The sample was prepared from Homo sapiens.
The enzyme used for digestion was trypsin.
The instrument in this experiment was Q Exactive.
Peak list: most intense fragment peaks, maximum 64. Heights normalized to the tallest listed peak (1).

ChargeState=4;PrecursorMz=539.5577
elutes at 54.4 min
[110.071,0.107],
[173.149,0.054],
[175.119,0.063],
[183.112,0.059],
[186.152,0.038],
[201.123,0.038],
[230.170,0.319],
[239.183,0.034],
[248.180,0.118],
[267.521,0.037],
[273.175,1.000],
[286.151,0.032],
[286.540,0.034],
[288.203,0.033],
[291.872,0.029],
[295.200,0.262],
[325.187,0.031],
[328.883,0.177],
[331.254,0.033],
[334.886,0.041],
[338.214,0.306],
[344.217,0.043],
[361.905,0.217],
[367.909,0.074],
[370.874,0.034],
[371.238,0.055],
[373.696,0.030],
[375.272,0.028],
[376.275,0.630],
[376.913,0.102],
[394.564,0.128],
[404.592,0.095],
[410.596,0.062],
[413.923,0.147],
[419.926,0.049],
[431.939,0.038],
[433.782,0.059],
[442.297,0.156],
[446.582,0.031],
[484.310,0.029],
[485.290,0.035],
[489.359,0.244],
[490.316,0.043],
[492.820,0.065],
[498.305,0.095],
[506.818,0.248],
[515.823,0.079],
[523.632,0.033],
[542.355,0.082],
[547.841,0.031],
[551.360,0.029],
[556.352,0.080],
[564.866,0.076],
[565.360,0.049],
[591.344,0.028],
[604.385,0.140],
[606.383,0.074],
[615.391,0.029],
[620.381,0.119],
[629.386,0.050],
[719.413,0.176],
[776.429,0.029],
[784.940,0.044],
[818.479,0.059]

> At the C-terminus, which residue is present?
Lysine (K)

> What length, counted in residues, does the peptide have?
12 amino acid residues.

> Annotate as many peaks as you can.
y1 +K(tmt) 376.28
y2 +I 489.36
y3 +D 604.39
y4 +D 719.41
y5 +V 818.48
b3³⁺ +(tmt)-RK(tmt)G 267.52
b5³⁺ +T(ph)E 370.87
b7³⁺ +VQ 446.58
b4-H3PO4²⁺ 442.30
b5-H3PO4²⁺ 506.82
b6-H3PO4²⁺ 556.35
b7-H3PO4²⁺ 620.38
b10-H3PO4²⁺ 784.94
whole tag 230.17

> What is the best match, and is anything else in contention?
(tmt)-RK(tmt)GT(ph)EVQVDDIK(tmt)
Match probability: 0.99

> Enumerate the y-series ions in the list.
y1, y2, y3, y4 and y5.